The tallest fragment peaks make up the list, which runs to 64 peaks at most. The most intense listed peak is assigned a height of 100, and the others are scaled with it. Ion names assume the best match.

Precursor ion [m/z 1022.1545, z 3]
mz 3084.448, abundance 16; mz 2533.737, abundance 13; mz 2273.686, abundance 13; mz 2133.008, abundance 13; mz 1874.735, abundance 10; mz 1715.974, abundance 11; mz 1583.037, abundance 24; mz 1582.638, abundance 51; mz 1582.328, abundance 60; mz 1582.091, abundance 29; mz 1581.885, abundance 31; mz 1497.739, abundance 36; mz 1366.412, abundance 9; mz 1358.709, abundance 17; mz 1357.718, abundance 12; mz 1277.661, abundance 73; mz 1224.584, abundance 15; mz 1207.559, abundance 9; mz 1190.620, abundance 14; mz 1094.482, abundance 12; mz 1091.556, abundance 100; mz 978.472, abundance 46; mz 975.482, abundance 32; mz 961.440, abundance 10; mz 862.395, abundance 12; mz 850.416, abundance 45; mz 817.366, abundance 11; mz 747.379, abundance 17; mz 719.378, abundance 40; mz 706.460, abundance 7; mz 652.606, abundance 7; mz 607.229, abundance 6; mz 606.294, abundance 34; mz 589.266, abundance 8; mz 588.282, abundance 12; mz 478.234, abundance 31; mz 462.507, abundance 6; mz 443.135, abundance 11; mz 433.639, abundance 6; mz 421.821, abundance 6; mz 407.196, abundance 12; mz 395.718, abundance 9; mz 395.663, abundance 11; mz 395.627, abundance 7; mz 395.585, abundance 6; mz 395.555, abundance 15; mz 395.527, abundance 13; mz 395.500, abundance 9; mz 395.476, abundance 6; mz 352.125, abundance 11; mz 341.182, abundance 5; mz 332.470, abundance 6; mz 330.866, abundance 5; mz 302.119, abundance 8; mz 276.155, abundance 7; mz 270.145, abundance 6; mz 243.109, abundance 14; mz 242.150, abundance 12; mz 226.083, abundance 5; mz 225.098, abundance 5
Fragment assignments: y2 +EK (276.16); y3 +M (407.20); y4 +A (478.23); y5 +Q (606.29); y6 +I (719.38); y7 +M (850.42); y8 +Q (978.47); y9 +L (1091.56); y10 +V (1190.62); y11 +S (1277.66); y13 +GY (1497.74); b2 +QN (243.11); b5 +C[+57.0215]GF (607.23); b10 (1224.58); y5-H2O (588.28); y5-NH3 (589.27); y8-NH3 (961.44); b2-H2O (225.10); b2-NH3 (226.08); b4-NH3 (443.14); b7-NH3 (817.37); b9-NH3 (1094.48); b10-NH3 (1207.56); int. LQ (242.15)
ID: QNC[+57.0215]GFKVYNLGTGQGYSVLQMIQAMEK
Match confidence: 90%
Molecular formula: C133H210N36O41S3; Calculated mass: 3063.4616 Da; Mass error: -6.5 ppm; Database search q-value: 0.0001; From protein: UDP-glucose 4-epimerase (G4VEM1); Position in protein: 258-284; Taxon: Schistosoma mansoni; Measured neutral mass: 3063.442 Da

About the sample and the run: The material is from Schistosoma mansoni. Proteins were cut into peptides with trypsin.